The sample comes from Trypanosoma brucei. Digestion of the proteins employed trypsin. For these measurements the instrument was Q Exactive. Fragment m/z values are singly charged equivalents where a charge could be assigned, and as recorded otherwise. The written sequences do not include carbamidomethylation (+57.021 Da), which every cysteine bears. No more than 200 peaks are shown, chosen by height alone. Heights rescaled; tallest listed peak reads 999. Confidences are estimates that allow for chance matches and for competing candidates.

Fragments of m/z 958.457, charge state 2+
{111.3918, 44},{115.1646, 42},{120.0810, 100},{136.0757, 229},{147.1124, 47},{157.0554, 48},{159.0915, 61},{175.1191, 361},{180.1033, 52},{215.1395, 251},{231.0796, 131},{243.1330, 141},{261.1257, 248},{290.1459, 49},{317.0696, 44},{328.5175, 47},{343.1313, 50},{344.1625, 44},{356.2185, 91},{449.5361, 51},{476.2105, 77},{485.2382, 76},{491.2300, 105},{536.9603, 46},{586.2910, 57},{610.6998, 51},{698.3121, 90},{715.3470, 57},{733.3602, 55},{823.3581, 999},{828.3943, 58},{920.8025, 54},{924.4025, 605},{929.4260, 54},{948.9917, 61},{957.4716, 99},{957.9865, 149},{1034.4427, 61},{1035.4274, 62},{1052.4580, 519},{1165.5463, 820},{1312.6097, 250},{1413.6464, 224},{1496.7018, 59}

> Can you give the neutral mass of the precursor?
The calculation (m/z − 1.00728) × 2 returns 1914.899 Da.

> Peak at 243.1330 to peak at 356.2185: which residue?
A gap of 113.0855 fits leucine or isoleucine (L/I), residue mass 113.0841.

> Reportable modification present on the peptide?
Yes, the peptide has oxidation on M4.

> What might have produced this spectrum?
EIIM(ox)TFLQTPYSGEDR, 0.99

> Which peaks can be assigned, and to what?
175.1191 (y1), 290.1459 (y2), 476.2105 (y4), 823.3581 (y7), 924.4025 (y8), 1052.4580 (y9), 1165.5463 (y10), 1312.6097 (y11), 1413.6464 (y12), 243.1330 (b2), 356.2185 (b3), 1034.4427 (y9-H2O), 1035.4274 (y9-NH3), 1496.7018 (y13-CH4SO), 828.3943 (y14-H2O^2+), 485.2382 (b4-H2O), 586.2910 (b5-H2O), 733.3602 (b6-H2O), 215.1395 (a2), 261.1257 (int. IM(ox)), 120.0810 (Imm-F), 136.0757 (Imm-Y)

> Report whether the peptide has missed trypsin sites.
It has none.

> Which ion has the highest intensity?
m/z 823.3581 is assigned as y7, that is, the last 7 residues (PYSGEDR), charge 1+.